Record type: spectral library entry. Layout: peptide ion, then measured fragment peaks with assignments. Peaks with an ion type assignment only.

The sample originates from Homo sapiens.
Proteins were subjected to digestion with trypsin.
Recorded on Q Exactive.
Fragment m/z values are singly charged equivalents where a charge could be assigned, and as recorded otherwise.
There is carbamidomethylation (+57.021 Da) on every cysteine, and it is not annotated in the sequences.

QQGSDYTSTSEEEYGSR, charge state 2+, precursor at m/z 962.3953
101.07	20	a1+
136.08	18	immonium Y
175.12	16	y1+
239.11	13	b2-H2O+
240.10	23	b2-NH3+
257.12	13	b2+
260.09	14	GSD internal
297.12	47	b3-NH3+
319.17	17	y3+
384.15	12	b4-NH3+
482.23	21	y4+
498.19	16	b5-H2O+
499.18	40	b5-NH3+
953.89	20	p-NH3++
956.39	24	y8+
1144.46	100	y10+
1245.52	82	y11+
1408.59	19	y12+
Est. probability: 99%

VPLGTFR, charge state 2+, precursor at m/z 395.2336
120.08	22	immonium F
158.09	4	y1-NH3+
169.13	13	a2+
171.11	2	LG internal
175.12	15	y1+
183.15	44	PL-CO internal
197.13	10	b2+
211.14	12	PL internal
305.16	5	y2-NH3+
322.19	3	y2+
423.23	3	y3+
462.25	3	y4-H2O+
463.23	3	y4-NH3+
480.26	88	y4+
575.33	6	y5-H2O+
576.32	8	y5-NH3+
593.34	100	y5+
672.38	3	y6-H2O+
690.39	78	y6+
Est. probability: 99%

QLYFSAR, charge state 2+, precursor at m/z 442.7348
101.07	6	a1+
112.09	2	immonium R-NH3
120.08	29	immonium F
136.08	90	immonium Y
141.07	5	SA-H2O internal
158.09	10	y1-NH3+
159.08	3	SA internal
175.12	30	y1+
214.15	24	a2+
224.14	23	b2-H2O+
225.12	4	b2-NH3+
229.13	6	y2-NH3+
242.15	4	b2+
246.16	9	y2+
283.14	14	YF-CO internal
311.14	5	YF internal
316.16	9	y3-NH3+
333.19	46	y3+
387.20	4	b3-H2O+
398.17	2	YFS internal
462.25	3	y4-H2O+
463.23	5	y4-NH3+
480.26	69	y4+
626.30	5	y5-NH3+
643.32	100	y5+
756.40	13	y6+
Est. probability: 99%